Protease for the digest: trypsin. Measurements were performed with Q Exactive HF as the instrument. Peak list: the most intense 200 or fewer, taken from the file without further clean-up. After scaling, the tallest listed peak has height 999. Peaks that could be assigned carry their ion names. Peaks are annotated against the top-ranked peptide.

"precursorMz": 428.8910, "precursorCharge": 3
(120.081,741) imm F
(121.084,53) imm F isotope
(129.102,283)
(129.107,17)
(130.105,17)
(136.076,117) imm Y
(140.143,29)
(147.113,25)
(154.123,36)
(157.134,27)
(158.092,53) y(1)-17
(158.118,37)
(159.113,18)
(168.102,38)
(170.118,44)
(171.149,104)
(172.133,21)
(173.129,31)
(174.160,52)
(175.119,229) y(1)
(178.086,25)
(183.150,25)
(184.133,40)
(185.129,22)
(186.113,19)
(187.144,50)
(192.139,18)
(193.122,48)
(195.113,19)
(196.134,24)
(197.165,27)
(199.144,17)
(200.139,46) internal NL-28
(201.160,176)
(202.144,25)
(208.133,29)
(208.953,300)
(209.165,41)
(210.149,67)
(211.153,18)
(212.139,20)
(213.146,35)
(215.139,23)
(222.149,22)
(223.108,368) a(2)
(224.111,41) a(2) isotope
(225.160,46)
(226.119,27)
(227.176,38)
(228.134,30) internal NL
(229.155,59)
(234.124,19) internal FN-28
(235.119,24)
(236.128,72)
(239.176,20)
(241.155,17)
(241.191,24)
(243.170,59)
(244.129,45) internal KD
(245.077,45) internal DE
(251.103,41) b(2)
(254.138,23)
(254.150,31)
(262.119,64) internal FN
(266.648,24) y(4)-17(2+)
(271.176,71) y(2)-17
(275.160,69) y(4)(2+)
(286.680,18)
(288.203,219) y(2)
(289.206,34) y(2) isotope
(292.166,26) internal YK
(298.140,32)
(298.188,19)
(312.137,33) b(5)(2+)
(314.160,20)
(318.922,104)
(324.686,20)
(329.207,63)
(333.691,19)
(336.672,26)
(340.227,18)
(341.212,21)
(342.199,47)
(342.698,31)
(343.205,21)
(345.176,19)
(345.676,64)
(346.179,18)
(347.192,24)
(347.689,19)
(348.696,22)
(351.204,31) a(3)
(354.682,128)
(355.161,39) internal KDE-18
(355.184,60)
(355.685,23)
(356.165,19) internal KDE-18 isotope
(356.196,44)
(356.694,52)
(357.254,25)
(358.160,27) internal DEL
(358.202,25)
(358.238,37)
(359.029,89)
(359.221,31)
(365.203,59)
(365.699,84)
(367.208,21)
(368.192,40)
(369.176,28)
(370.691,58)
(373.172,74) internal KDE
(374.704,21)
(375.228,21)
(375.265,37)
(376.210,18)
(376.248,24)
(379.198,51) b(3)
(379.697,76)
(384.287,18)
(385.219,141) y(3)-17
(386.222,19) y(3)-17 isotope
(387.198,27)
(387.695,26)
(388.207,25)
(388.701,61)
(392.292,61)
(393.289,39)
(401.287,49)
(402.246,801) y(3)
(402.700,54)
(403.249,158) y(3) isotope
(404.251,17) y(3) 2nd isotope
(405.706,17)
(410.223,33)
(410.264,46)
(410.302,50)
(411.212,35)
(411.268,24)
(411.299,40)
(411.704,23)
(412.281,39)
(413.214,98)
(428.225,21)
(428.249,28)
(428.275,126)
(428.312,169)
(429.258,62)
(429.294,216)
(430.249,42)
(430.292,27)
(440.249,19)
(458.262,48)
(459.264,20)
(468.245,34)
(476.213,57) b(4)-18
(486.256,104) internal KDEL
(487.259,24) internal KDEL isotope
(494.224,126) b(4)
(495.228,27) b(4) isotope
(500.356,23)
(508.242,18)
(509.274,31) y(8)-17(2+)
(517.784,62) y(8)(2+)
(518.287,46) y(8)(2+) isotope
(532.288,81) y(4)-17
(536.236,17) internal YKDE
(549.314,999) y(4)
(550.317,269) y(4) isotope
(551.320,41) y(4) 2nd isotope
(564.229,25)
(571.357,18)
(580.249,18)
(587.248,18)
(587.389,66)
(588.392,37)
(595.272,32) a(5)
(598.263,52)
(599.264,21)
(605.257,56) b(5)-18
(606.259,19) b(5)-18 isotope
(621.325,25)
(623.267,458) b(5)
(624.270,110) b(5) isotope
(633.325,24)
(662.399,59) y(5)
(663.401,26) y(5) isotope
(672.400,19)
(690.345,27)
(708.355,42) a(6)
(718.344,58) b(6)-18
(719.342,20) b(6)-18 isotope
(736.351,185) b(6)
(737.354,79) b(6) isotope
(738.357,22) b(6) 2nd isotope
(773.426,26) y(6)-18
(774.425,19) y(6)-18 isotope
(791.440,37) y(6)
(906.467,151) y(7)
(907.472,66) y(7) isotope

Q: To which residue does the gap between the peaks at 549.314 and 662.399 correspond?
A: Difference 113.085, in line with leucine or isoleucine (L/I) (residue mass 113.084).

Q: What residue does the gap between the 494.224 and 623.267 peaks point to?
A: Observed difference: 129.043. Matching residue: glutamate (E). Residue mass: 129.043.

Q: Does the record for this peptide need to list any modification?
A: The answer is no.

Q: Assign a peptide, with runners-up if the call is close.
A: SYKDELFNLR
How sure: 99%